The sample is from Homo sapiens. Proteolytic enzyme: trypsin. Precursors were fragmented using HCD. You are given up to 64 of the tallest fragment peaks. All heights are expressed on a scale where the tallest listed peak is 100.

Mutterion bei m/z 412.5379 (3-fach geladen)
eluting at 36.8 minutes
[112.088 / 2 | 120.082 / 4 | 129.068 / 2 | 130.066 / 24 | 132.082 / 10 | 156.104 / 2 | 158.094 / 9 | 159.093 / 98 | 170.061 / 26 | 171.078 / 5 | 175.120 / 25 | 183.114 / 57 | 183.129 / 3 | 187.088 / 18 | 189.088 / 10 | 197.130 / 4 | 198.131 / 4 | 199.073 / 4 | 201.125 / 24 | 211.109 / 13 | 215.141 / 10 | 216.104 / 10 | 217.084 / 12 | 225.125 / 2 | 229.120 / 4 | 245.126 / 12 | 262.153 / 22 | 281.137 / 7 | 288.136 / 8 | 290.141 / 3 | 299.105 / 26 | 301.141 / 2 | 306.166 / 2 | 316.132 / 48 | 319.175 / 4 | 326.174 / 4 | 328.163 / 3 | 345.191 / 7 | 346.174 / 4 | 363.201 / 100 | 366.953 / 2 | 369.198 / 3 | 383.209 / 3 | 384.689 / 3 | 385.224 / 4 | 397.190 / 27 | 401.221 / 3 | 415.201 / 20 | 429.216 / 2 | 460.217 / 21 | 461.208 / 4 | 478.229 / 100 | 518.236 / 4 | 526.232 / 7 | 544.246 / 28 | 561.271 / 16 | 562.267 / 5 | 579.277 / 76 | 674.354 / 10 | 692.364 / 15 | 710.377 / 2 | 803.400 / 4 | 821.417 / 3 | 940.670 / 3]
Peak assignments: 478.229 y4+ | 363.201 y3+ | 159.093 imm(W) | 579.277 y5+ | 316.132 int WE | 544.246 b4+ | 397.190 b3-H2O+ | 175.120 y1+ | 201.125 a2+ | 262.153 y2+ | 460.217 y4-H2O+ | 415.201 b3+ | 561.271 y5-H2O+ | 692.364 y6+ | 211.109 b2-H2O+ | 245.126 y2-NH3+ | 217.084 int TD | 674.354 y6-H2O+ | 189.088 int TS | 215.141 int IT | 158.094 y1-NH3+ | 288.136 int WE-CO | 281.137 y5-H2O++ | 526.232 b4-H2O+ | 345.191 y3-H2O+ | 171.078 int TS-H2O | 229.120 b2+ | 803.400 y7-H2O+ | 199.073 int TD-H2O | 197.130 int IT-H2O | 346.174 y3-NH3+ | 290.141 y5++ | 429.216 int WEI | 112.088 imm(R-NH3)
Likeliest peptide: EVWEITDTSR - secure
Chemical formula: C53H82N14O20
Monoisotopic mass: 1234.5830 Da
Precursor mass error: +7.2 ppm
Bond coverage: 8 of 9
Protein match: 5-hydroxytryptamine receptor 3C (HTR3C, Q8WXA8)
Residues: 197-206
Taxon: Homo sapiens
Measured neutral mass: 1234.592 Da
Residues whose order the peaks leave open: E1-V2